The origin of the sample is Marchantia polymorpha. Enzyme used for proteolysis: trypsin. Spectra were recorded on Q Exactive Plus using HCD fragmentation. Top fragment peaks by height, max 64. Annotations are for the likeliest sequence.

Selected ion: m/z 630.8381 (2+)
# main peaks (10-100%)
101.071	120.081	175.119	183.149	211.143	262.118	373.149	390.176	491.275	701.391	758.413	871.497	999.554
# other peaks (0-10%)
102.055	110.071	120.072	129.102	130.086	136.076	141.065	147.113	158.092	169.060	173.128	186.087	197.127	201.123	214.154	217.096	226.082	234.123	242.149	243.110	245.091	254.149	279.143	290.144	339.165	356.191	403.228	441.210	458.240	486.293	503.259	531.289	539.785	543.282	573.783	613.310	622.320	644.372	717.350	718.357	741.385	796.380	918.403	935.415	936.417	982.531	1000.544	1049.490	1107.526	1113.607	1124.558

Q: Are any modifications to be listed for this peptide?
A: No, none.

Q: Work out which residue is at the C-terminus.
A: Arginine, R.

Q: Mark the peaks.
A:
- 101.071: Imm-Q
- 120.081: Imm-F
- 158.092: y1-NH3
- 175.119: y1
- 214.154: internal QL-CO
- 234.123: a2
- 242.149: internal QL
- 243.110: internal NQ
- 245.091: b2-NH3
- 262.118: b2
- 290.144: y2
- 356.191: internal NQL
- 373.149: b3-NH3
- 390.176: b3
- 403.228: y3
- 491.275: y9-H2O 2+
- 503.259: b4
- 531.289: y4
- 622.320: p-NH3 2+
- 644.372: y5
- 701.391: y6
- 741.385: y7-NH3
- 758.413: y7
- 871.497: y8
- 982.531: y9-NH3
- 999.554: y9
- 1113.607: y10

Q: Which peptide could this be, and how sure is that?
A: FNQLGGLQLDR
Match confidence: 99%
Alternatives: none

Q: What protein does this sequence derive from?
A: Conserved oligomeric Golgi complex subunit 4 (AXG93_1774s1140, A0A176W1R8), residues 636 to 646.

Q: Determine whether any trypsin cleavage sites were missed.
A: Missed sites: 0.